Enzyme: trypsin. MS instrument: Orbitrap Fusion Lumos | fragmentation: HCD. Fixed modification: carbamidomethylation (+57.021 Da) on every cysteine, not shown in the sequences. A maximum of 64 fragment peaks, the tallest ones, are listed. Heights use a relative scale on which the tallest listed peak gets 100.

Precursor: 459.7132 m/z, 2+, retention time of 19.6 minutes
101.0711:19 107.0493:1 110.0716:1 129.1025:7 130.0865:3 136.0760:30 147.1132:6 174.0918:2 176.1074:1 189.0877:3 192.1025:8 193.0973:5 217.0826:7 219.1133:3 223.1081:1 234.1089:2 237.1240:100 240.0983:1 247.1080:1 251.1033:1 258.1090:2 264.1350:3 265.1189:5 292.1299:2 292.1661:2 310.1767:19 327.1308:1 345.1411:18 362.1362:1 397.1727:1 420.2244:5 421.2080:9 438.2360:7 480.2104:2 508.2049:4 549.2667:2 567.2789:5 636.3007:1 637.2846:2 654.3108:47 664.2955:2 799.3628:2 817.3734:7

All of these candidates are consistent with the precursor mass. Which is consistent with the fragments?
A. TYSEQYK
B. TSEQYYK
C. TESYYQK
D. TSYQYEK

TYSEQYK, listed as A.

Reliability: 0.99
Explained peaks:
147.1132	y1
310.1767	y2
438.2360	y3
567.2789	y4
654.3108	y5
817.3734	y6
265.1189	b2
129.1025	y1-18
130.0865	y1-17
292.1661	y2-18
420.2244	y3-18
421.2080	y3-17
549.2667	y4-18
636.3007	y5-18
637.2846	y5-17
799.3628	y6-18
247.1080	b2-18
237.1240	a2
189.0877	internal SE-28
217.0826	internal SE
223.1081	internal YS-28
240.0983	internal EQ-18
251.1033	internal YS
258.1090	internal EQ
264.1350	internal QY-28
292.1299	internal QY
327.1308	internal SEQ-18
345.1411	internal SEQ
508.2049	internal YSEQ
101.0711	Imm-Q
136.0760	Imm-Y